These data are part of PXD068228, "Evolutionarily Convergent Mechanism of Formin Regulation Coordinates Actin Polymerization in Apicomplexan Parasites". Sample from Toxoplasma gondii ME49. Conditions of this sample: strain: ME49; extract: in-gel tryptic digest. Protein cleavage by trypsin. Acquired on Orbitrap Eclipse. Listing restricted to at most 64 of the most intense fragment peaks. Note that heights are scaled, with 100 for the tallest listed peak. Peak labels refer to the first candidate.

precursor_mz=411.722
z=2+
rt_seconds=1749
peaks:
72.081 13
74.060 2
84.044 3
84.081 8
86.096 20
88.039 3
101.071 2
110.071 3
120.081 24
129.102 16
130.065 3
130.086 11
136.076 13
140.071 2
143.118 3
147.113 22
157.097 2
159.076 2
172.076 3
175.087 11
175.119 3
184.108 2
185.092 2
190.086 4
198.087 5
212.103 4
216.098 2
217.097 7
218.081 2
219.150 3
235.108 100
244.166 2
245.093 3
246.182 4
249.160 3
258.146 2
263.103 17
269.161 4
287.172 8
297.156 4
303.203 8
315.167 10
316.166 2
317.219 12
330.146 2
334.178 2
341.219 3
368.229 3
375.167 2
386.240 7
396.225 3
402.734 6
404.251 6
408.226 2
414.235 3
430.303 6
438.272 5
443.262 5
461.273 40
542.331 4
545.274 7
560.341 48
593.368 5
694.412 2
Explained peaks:
72.081 imm(V)
74.060 imm(T)
84.081 imm(K-NH3)
88.039 a1
120.081 imm(F)
129.102 y1-H2O
130.086 y1-NH3
147.113 y1
157.097 int(VG)
159.076 int(GT)
198.087 int(GTG-H2O)
216.098 int(GTG)
235.108 a2
245.093 b2-H2O
246.182 y2
258.146 int(VGT)
263.103 b2
303.203 y3
315.167 int(VGTG)
334.178 a3
386.240 y4-H2O
404.251 y4
443.262 y5-H2O
461.273 y5
542.331 y6-H2O
560.341 y6
Proposed peptide: DFVGTGVK (0.99)
Chemical formula: C37H59N9O12
Calculated mass: 821.4283 Da
Matched intensity: 68%
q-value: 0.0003
Neutral mass: 821.429 Da
Order not fixed by the main ion series: D1-F2
Probably mixed in: QTYIGIK [z=2] - y3 317.219, y4 430.303, y5 593.368, y6 694.412